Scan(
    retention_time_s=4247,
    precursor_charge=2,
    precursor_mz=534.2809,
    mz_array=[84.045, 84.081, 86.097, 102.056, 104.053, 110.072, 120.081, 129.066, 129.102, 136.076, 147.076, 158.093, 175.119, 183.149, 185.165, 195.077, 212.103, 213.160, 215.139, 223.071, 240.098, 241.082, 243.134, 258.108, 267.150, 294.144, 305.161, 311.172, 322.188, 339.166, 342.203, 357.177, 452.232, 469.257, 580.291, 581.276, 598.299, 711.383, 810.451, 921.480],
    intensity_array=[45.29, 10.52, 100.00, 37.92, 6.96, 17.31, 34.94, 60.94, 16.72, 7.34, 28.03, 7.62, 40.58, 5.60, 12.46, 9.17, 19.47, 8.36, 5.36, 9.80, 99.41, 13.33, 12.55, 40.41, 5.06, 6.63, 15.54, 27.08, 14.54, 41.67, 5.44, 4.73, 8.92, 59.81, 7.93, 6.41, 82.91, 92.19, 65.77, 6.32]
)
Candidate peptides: {"EQVLEFFR": "99%"}
Modifications: none | Chemical formula: C50H74N12O14 | Monoisotopic mass: 1066.5447 Da | Backbone bonds with an ion: 6 of 7 | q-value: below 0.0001 | Protein: Glycine--tRNA ligase beta subunit (glyS, Q1D7R9) | Position in protein: 529-536 | Measured neutral mass: 1066.547 Da | Residues the ladder does not order: E1-Q2
Interpreted peaks:
84.05,E-H2O immonium
86.10,L/I immonium
102.06,a1
120.08,F immonium
158.09,y1-NH3
175.12,y1
185.17,int. VL-CO
213.16,int. VL
215.14,int. LE-CO
240.10,b2-H2O
241.08,b2-NH3
243.13,int. LE
258.11,b2
305.16,y2-NH3
322.19,y2
339.17,b3-H2O
342.20,int. VLE
357.18,b3
452.23,y3-NH3
469.26,y3
580.29,y4-H2O
581.28,y4-NH3
598.30,y4
711.38,y5
810.45,y6
921.48,y7-NH3

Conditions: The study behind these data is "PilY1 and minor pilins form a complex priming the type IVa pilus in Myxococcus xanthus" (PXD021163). The sample under study is from Myxococcus xanthus DK 1622. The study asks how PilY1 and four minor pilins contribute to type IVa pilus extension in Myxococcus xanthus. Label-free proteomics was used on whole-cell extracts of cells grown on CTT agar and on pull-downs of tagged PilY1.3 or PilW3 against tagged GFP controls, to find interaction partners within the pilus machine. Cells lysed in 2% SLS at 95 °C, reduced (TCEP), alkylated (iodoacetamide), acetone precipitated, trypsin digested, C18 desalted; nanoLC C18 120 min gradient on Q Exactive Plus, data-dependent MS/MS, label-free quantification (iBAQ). The sample: strain: DK1622 derivative. The sample was digested using trypsin.